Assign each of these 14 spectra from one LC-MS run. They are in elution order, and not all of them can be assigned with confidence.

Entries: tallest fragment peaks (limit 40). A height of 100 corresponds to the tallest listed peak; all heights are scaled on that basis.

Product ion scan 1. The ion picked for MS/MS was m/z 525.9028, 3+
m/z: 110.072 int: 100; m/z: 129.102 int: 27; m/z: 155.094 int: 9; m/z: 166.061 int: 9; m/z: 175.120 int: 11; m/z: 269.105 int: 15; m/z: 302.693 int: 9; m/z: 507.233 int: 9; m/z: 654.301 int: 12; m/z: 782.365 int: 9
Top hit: MHQYPHQFSGGMR 90%
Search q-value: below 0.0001 | Order not fixed by the main ion series: M1-H2, Q3-H6, S9-M12
Fragment ions:
- 110.072: H immonium
- 175.120: y1
- 269.105: b2
- 507.233: y5
- 654.301: y6
- 782.365: y7

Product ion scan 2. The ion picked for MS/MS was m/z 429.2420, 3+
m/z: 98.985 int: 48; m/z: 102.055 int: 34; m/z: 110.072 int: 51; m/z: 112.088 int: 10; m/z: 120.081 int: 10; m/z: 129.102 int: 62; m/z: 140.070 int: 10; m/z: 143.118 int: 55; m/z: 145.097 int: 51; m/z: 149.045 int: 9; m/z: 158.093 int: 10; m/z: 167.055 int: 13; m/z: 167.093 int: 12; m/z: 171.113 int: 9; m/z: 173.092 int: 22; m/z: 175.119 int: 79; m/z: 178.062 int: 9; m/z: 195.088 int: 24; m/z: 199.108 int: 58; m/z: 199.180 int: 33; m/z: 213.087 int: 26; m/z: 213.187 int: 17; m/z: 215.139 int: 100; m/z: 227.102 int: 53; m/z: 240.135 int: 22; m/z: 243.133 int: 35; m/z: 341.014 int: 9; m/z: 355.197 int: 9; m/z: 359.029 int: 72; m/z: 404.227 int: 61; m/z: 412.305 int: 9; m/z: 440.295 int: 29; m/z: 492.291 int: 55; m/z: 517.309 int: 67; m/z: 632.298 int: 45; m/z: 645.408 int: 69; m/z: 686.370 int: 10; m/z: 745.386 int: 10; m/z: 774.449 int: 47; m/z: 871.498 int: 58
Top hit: LETAPEKLTQR 99%
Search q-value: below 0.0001 | Order not fixed by the main ion series: L1-E2, T3-A4, T9-Q10
Fragment ions:
- 102.055: E immonium
- 112.088: R-NH3 immonium
- 158.093: y1-NH3
- 175.119: y1
- 215.139: a2
- 243.133: b2
- 355.197: internal-PEK
- 404.227: y3
- 517.309: y4
- 645.408: y5
- 774.449: y6
- 871.498: y7

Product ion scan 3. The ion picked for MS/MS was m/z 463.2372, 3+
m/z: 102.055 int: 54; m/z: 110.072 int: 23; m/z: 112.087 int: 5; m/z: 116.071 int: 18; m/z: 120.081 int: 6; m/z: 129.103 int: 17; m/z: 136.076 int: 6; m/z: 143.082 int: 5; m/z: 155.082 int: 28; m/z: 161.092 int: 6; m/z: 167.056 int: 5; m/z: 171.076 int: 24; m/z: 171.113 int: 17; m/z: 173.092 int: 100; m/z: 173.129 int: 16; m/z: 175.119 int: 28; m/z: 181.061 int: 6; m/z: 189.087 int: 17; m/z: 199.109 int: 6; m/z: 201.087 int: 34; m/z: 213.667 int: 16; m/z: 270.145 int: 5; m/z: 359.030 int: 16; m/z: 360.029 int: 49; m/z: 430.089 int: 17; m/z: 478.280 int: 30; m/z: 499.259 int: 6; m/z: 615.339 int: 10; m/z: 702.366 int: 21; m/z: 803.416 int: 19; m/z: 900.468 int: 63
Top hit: AESTVPTSHGVFR 99%
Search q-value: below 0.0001 | Order not fixed by the main ion series: A1-E2, S3-V5, G10-F12
Fragment ions:
- 102.055: E immonium
- 110.072: H immonium
- 112.087: R-NH3 immonium
- 120.081: F immonium
- 161.092: internal-ST-CO
- 171.076: internal-ST-H2O
- 171.113: internal-PT-CO
- 173.092: a2
- 175.119: y1
- 189.087: internal-ST
- 199.109: internal-PT
- 201.087: b2
- 478.280: y4
- 615.339: y5
- 702.366: y6
- 803.416: y7
- 900.468: y8

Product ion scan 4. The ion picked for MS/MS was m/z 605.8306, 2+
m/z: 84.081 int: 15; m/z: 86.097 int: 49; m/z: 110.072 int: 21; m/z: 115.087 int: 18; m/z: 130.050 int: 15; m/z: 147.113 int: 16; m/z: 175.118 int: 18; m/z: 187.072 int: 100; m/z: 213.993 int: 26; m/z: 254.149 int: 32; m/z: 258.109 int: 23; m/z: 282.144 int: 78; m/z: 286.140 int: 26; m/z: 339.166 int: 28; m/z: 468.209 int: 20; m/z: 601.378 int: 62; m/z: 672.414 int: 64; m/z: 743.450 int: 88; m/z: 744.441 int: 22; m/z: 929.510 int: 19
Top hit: [Gln->pyro-Glu]-QAVGEAAANIRK 99%
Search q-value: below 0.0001 | Order not fixed by the main ion series: Q1-V3, A8-R11
Fragment ions:
- 84.081: K-NH3 immonium
- 86.097: L/I immonium
- 147.113: y1
- 187.072: internal-GE
- 254.149: a3
- 258.109: internal-GEA
- 282.144: b3
- 286.140: internal-VGE
- 339.166: b4
- 468.209: b5
- 601.378: y5
- 672.414: y6
- 743.450: y7
- 929.510: y9

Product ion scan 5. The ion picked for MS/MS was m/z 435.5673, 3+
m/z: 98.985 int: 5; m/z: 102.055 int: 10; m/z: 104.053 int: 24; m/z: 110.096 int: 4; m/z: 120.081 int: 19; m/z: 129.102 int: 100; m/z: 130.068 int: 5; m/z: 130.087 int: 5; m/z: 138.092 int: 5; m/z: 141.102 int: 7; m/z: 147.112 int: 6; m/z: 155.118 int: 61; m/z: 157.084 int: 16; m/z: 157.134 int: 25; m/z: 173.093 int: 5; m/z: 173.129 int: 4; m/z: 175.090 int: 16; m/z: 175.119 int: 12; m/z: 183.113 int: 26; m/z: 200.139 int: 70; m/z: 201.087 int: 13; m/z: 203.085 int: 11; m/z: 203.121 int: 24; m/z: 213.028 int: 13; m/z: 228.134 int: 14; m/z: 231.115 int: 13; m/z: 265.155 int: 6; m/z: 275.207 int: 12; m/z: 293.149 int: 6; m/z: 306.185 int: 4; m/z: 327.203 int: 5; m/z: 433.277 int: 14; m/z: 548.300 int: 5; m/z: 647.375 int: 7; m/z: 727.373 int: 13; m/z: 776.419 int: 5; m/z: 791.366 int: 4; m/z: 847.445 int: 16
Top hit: NLVMAEVDSAKK 99%
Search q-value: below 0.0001 | Order not fixed by the main ion series: N1-L2, S9-A10
Fragment ions:
- 102.055: E immonium
- 104.053: M immonium
- 129.102: y1-H2O
- 130.087: y1-NH3
- 147.112: y1
- 200.139: a2
- 228.134: b2
- 275.207: y2
- 327.203: b3
- 433.277: y4
- 548.300: y5
- 647.375: y6
- 776.419: y7
- 847.445: y8

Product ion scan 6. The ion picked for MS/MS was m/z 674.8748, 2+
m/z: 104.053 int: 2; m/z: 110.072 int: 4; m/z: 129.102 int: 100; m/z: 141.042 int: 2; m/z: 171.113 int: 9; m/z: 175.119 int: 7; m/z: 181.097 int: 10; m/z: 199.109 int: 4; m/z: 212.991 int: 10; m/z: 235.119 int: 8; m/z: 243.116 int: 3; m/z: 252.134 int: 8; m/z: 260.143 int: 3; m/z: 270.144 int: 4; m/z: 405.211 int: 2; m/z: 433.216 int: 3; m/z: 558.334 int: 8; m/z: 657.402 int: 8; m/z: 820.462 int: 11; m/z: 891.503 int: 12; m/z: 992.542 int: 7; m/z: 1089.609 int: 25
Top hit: MKPTAYVVNVAR 98%
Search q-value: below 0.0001 | Order not fixed by the main ion series: M1-K2, V8-A11
Fragment ions:
- 104.053: M immonium
- 175.119: y1
- 243.116: b2-NH3
- 252.134: internal-PTA-H2O
- 260.143: b2
- 270.144: internal-PTA
- 558.334: y5
- 657.402: y6
- 820.462: y7
- 891.503: y8
- 992.542: y9
- 1089.609: y10

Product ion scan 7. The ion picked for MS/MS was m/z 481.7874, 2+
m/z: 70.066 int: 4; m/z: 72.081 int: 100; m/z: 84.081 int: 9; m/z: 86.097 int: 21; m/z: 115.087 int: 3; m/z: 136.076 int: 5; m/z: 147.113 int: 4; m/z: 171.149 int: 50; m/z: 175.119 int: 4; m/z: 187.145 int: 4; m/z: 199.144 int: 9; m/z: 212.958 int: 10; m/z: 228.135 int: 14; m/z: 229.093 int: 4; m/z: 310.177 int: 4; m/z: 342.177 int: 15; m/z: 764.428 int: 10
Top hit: VVLNNLYK 90%
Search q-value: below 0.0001 | Order not fixed by the main ion series: L3-L6
Fragment ions:
- 72.081: V immonium
- 84.081: K-NH3 immonium
- 86.097: L/I immonium
- 136.076: Y immonium
- 147.113: y1
- 171.149: a2
- 199.144: b2
- 228.135: internal-LN
- 229.093: internal-NN
- 310.177: y2
- 342.177: internal-LNN
- 764.428: y6

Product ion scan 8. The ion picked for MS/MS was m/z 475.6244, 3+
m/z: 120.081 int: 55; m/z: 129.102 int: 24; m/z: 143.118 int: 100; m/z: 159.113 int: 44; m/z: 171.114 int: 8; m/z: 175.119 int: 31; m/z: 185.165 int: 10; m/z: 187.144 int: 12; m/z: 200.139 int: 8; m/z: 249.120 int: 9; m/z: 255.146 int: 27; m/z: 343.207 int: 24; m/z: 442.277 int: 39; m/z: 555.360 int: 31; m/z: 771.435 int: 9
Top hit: KGSGTVIGAVIVAPR 90%
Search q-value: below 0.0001 | Order not fixed by the main ion series: K1-A9, A13-P14
Fragment ions:
- 175.119: y1
- 255.146: b3-H2O
- 343.207: y3
- 442.277: y4
- 555.360: y5
- 771.435: b9

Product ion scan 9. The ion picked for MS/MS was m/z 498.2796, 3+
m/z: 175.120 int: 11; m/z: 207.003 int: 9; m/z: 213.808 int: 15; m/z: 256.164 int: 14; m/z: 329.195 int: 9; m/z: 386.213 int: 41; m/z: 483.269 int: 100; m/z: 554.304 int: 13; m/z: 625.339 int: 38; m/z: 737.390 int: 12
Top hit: VGVIGGAGGSLAAPGGPR 90%
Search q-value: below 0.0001 | Order not fixed by the main ion series: V1-V3, I4-L11, G16-P17
Fragment ions:
- 175.120: y1
- 256.164: b3
- 329.195: y3
- 386.213: y4
- 483.269: y5
- 554.304: y6
- 625.339: y7
- 737.390: b10-H2O

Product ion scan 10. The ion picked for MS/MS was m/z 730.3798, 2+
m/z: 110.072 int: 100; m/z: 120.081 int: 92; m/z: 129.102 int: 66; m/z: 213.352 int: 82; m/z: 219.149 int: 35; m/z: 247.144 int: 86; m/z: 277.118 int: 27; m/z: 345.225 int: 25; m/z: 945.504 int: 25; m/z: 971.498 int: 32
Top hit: VFEISTVSHDGLR 90%
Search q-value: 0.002 | Order not fixed by the main ion series: V1-F2, E3-I4, S5-D10, G11-R13
Fragment ions:
- 110.072: H immonium
- 120.081: F immonium
- 219.149: a2
- 247.144: b2
- 277.118: internal-FE
- 345.225: y3
- 971.498: y9

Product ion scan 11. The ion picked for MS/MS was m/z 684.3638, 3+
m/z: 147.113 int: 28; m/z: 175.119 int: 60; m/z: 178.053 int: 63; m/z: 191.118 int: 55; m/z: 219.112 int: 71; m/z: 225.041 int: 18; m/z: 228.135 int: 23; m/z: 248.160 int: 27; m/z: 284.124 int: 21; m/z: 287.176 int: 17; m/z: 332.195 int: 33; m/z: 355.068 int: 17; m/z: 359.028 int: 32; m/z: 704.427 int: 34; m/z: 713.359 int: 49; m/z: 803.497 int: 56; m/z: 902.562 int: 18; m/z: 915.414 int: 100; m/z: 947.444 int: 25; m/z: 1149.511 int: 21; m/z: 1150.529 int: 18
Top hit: SDIRQDAEYAVVKNTLTK 90%
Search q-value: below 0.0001 | Order not fixed by the main ion series: S1-E8, Y9-A10, K13-L16
Fragment ions:
- 147.113: y1
- 248.160: y2
- 704.427: y6
- 803.497: y7
- 902.562: y8
- 915.414: b8
- 1149.511: b10

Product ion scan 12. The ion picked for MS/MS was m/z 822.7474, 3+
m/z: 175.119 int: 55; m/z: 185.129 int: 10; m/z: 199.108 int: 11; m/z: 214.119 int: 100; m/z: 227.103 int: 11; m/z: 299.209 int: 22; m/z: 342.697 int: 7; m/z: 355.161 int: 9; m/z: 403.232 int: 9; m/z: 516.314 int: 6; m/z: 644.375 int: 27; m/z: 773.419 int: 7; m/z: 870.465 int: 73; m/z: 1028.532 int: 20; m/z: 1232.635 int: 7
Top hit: AAAIESDYRGSLGFGTPEQIVER 90%
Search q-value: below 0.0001 | Order not fixed by the main ion series: I4-L12, G13-F14, G15-T16, V21-E22
Fragment ions:
- 175.119: y1
- 185.129: internal-AI
- 199.108: internal-TP
- 214.119: b3
- 227.103: internal-PE
- 355.161: internal-PEQ
- 403.232: y3
- 516.314: y4
- 644.375: y5
- 773.419: y6
- 870.465: y7
- 1028.532: y9
- 1232.635: y11

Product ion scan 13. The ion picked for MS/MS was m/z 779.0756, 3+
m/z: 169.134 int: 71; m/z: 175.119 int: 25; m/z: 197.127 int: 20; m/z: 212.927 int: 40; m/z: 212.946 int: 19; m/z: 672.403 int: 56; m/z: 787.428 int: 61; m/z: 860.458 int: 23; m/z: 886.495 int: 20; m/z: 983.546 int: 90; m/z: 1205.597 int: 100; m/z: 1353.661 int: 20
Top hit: SGLTRPTFVMDFPVDTSPLVR 90%
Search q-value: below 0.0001 | Protein match: Lysine--tRNA ligase (lysS, A0A147EZ76) | Order not fixed by the main ion series: S1-F8, V9-D11, T16-V20
Fragment ions:
- 169.134: internal-PV-CO
- 175.119: y1
- 197.127: internal-PV
- 672.403: y6
- 787.428: y7
- 860.458: b8
- 886.495: y8
- 983.546: y9
- 1205.597: b11

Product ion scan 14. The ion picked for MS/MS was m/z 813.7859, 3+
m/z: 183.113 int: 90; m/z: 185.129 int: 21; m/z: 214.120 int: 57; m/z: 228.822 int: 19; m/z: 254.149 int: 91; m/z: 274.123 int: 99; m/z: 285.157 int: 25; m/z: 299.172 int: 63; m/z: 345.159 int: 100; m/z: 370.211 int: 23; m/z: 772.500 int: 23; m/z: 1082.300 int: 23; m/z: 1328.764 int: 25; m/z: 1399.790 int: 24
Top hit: LC[Carbamidomethyl]ALNAIAAAAAAVGDVDRLTGVVK 60%
Fragment ions:
- 214.120: internal-AAA
- 274.123: b2
- 285.157: internal-AAAA
- 299.172: internal-ALN
- 345.159: b3
- 370.211: internal-ALNA
- 772.500: y7
- 1328.764: y13
- 1399.790: y14

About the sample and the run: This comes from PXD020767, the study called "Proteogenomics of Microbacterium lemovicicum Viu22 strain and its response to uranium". The sample is from Microbacterium sp. LEw-1055. Experimental condition: strain: Viu22. Enzymatic digestion was performed using trypsin. Spectrometer: Q Exactive HF.